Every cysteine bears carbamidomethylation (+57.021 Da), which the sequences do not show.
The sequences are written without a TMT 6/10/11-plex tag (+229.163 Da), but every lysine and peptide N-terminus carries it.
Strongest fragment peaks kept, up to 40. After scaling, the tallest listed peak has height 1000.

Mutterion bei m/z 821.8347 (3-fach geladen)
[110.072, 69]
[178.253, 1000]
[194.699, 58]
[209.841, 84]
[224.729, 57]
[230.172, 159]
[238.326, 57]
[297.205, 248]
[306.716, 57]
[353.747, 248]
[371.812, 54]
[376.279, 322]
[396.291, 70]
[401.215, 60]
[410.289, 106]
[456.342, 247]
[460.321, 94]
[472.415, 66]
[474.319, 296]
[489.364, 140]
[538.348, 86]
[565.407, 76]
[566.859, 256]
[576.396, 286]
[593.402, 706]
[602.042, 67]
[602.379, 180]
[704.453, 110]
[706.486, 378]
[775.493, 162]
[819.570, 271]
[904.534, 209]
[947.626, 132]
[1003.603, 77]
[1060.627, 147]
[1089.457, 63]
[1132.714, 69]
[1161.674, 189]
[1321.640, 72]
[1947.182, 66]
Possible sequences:
- LLHIIQAGGAVTGVEAQSLK (prob. 0.99)
Formula: C105[13C]8H193N27[15N]2O31 | Precursor error: +8.0 ppm | Bonds covered: 17 of 19 | Taxon: Desulfitobacterium hafniense | Observed mass: 2462.482 Da
Explained peaks: 376.279 y1, 489.364 y2, 576.396 y3, 704.453 y4, 775.493 y5, 904.534 y6, 1003.603 y7, 1060.627 y8, 1161.674 y9, 456.342 b2, 593.402 b3, 297.205 b3^2+, 706.486 b4, 353.747 b4^2+, 819.570 b5, 410.289 b5^2+, 947.626 b6, 474.319 b6^2+, 538.348 b8^2+, 1132.714 b9, 566.859 b9^2+, 602.379 b10^2+, 565.407 a3, 110.072 immonium H, 230.172 tag ion

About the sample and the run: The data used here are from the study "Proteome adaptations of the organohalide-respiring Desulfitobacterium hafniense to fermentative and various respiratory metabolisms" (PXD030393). The sample was taken from Desulfitobacterium hafniense DCB-2. Sample details: strain: DCB-2; material: cells; extract: OFF-Gel peptide fraction; fraction: 09. The protein sample was treated with trypsin for digestion. For these measurements the instrument was Orbitrap Fusion Lumos and fragmentation was done by HCD.